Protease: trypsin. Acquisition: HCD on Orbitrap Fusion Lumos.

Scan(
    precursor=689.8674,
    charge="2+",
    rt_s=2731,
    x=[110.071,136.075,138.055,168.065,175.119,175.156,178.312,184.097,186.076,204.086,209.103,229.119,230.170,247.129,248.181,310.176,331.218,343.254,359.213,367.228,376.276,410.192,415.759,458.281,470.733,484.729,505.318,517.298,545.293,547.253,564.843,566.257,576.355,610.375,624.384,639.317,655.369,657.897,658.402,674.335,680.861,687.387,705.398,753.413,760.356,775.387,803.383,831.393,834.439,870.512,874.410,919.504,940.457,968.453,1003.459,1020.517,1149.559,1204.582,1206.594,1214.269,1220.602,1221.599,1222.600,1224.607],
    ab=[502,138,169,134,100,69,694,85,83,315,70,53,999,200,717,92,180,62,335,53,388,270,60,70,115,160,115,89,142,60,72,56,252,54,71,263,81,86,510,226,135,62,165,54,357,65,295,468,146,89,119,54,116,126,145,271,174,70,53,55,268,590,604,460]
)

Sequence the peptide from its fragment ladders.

The precursor sits at m/z 689.8674 with charge 2+, so the neutral mass is 1377.720 Da.

y series, C-terminal end first, starting from the mass of water plus a proton (19.018):
y1 376.276: +357.258 = K(+229.16)
y2 505.318: +129.042 = E
y3 576.355: +71.037 = A
y4 705.398: +129.043 = E
y5 834.439: +129.041 = E
y6 1020.517: +186.078 = W
The gap from the last y ion to the whole peptide (MH+) is 358.21, which corresponds to E with the terminal +229.16

For the b series, read from the N-terminus and start from a proton (1.007):
b1 359.213: +358.206 = E with the terminal +229.16
b2 545.293: +186.080 = W
b3 674.335: +129.042 = E
b4 803.383: +129.048 = E
b5 874.410: +71.027 = A
b6 1003.459: +129.049 = E
Difference between MH+ less water and the last b ion: 357.26 = K(+229.16)

Record: peptide (+229.16)-EWEEAEK(+229.16), matched; mass 1377.718 Da, calculated.

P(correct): 99%
Explained peaks:
230.170: intact tag
331.218: a1
359.213: b1
376.276: y1
505.318: y2
517.298: a2
545.293: b2
576.355: y3
674.335: b3
680.861: precursor-H2O++
687.387: y4-H2O
705.398: y4
775.387: a4
803.383: b4
834.439: y5
874.410: b5
1003.459: b6
1020.517: y6